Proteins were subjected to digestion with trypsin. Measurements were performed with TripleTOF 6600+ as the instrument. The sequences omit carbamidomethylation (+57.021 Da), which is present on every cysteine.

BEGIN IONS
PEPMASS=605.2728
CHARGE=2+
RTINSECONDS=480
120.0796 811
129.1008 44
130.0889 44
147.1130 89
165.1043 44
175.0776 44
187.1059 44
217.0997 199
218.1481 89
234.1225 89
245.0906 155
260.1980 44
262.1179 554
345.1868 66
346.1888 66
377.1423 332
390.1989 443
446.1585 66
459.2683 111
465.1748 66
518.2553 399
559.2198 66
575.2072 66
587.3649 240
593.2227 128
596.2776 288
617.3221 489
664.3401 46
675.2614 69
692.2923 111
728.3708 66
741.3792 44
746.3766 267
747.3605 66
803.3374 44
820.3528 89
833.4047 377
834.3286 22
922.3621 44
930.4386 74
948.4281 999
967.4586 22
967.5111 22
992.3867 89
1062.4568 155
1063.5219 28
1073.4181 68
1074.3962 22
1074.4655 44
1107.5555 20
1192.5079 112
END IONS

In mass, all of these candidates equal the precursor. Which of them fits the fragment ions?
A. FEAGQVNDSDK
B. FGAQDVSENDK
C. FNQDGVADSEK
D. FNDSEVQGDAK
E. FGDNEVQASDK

FNDSEVQGDAK, listed as D. Looking at matched b and y ions, we get 2 for A, 2 for B, 5 for C, 15 for D and 2 for E.

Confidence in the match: 0.99
Ion assignments:
  120.0796 imm. F
  129.1008 y1-H2O
  147.1130 y1
  218.1481 y2
  234.1225 a2
  245.0906 b2-NH3
  262.1179 b2
  377.1423 b3
  390.1989 y4
  446.1585 b4-H2O
  518.2553 y5
  575.2072 b5-H2O
  593.2227 b5
  596.2776 parent-H2O^2
  617.3221 y6
  675.2614 b6-NH3
  692.2923 b6
  728.3708 y7-H2O
  746.3766 y7
  820.3528 b7
  833.4047 y8
  948.4281 y9
  992.3867 b9
  1062.4568 y10